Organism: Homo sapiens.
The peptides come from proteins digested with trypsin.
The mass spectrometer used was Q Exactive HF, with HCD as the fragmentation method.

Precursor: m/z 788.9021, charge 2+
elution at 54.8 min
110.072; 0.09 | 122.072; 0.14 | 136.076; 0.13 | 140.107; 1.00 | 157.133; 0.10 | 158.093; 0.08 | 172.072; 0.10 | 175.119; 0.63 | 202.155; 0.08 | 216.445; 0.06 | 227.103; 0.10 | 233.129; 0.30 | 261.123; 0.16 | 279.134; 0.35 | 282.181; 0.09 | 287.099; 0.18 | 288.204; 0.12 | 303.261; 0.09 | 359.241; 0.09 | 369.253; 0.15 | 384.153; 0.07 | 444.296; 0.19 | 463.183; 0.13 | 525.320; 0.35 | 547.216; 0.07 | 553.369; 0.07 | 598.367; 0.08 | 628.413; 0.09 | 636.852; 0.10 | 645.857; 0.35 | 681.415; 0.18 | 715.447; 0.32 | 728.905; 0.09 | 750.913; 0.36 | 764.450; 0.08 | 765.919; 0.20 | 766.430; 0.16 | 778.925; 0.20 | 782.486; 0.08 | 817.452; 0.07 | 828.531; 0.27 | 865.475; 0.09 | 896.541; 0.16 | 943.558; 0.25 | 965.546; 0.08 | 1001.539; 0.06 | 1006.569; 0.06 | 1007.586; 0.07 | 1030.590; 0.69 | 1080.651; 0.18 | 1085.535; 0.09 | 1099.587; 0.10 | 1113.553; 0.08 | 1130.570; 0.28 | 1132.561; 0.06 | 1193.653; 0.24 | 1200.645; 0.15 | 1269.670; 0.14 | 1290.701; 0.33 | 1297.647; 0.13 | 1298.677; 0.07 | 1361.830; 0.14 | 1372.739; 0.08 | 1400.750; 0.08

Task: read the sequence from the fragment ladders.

The precursor is at m/z 788.9021, its charge is 2+, and its neutral mass is 1575.790 Da.

Start at 19.018 (water plus a proton) and follow the y series from the C-terminus:
y1 175.119: +156.101 = R
y2 288.204: +113.085 = L/I
y(n) 444.296: +156.092 = a gap that could be R, or G + V
y(n) 628.413: +184.117 = a gap that could be A + L/I
y(n) 715.447: +87.034 = S
y(n) 828.531: +113.084 = L/I
y(n) 943.558: +115.027 = D
y(n) 1030.590: +87.032 = S
y(n) 1193.653: +163.063 = Y
y(n) 1290.701: +97.048 = P
The whole peptide (MH+) lies 286.10 above the last y ion, matching a gap that this step does not resolve

b series read N-terminus first; origin at a proton (1.007):
b(n) 172.072: +171.065 = a gap that could be G + N
b(n) 287.099: +115.027 = D
b(n) 384.153: +97.054 = P
b(n) 547.216: +163.063 = Y

From these steps alone: {171.065}DPYSDLS{184.117}{156.092}LR. Leu and Ile weigh the same, so both are written L.

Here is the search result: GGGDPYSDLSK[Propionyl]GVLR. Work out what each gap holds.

GGG accounts for the 171.065 gap (calc. 171.064).
K[Propionyl] accounts for the 184.117 gap (calc. 184.121).
GV accounts for the 156.092 gap (calc. 156.090).
Calculated mass 1575.789 Da; observed 1575.790 Da.

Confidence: fairly high
Assignments:
* 175.119 = y1
* 288.204 = y2
* 444.296 = y4
* 628.413 = y5
* 715.447 = y6
* 828.531 = y7
* 943.558 = y8
* 1030.590 = y9
* 1193.653 = y10
* 1290.701 = y11
* 645.857 = y11^2
* 172.072 = b3
* 287.099 = b4
* 384.153 = b5
* 547.216 = b6
* 158.093 = y1-17
* 636.852 = y11-18^2
* 463.183 = internal-DPYS
* 136.076 = Y immonium